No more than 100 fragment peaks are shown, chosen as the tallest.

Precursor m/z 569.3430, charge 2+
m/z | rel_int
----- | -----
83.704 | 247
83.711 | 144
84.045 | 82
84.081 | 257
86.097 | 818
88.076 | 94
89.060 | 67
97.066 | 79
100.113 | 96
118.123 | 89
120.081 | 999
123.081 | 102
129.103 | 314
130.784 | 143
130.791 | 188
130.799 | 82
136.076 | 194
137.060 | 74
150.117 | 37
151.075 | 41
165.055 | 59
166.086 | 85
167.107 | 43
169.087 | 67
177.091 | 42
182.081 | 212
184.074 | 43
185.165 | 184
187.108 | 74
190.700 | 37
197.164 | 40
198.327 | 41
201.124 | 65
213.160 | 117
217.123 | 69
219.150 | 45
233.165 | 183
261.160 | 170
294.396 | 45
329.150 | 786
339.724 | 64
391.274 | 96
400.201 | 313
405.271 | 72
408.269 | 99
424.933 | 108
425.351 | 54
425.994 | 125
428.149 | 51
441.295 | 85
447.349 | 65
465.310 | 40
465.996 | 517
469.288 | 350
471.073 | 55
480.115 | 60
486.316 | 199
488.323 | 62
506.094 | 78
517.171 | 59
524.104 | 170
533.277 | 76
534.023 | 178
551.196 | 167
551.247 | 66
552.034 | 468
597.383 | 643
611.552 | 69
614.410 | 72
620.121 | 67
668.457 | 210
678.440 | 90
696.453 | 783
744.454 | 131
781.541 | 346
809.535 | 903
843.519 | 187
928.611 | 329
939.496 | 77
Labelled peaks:
imm. Q-NH3	84.045
imm. K-NH3	84.081
imm. L/I	86.097
imm. F	120.081
imm. Y	136.076
y1	182.081
int(VI-CO)	185.165
int(VI)	213.160
int(IF-CO)	233.165
int(IF)	261.160
y2	329.150
b6-H2O++	339.724
b7++	405.271
a4	441.295
b4	469.288
int(KVIF)	488.323
b5	597.383
a6	668.457
b6-H2O	678.440
b6	696.453
a7	781.541
b7	809.535
What it could be:
1. RQALKVIFY	99%
Theoretical neutral mass: 1136.6706 Da
Explained intensity: 54%
Bonds covered: 5 of 8
From protein: Phosphatidylinositol 3,4,5-trisphosphate-dependent Rac exchanger 1 protein (PREX1, Q8TCU6)
Measured neutral mass: 1136.671 Da

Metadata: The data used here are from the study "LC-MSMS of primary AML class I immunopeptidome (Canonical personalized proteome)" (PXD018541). Sample organism: Homo sapiens. Recorded for this sample: material: leukemic blasts; clinical group: acute myeloid leukemia; extract: MHC class I peptides. Enzyme field: none; sample not digested. Measured on Q Exactive HF.